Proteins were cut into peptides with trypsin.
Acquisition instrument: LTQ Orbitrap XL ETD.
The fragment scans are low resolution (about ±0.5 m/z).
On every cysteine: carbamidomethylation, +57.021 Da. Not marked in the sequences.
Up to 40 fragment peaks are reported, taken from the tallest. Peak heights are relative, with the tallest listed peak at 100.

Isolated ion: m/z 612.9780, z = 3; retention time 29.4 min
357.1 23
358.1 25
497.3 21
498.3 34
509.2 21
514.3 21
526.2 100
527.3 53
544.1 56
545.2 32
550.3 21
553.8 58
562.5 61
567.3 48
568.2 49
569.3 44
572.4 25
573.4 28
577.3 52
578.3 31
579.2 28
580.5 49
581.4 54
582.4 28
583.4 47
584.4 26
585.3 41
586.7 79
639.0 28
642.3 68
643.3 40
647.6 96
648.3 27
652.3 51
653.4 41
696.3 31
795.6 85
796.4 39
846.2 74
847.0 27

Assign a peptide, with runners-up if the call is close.
KQEQQPQQQGIPAQTQ - 99%

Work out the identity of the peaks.
b11^2+ (647.6) | b14^2+ (795.6) | b15^2+ (846.2) | b5 (642.3) | b9^2+ (562.5) | y5 (544.1) | b8^2+ (498.3) | a3 or y3-18 (358.1) | b4 (514.3) | b4-17 (497.3)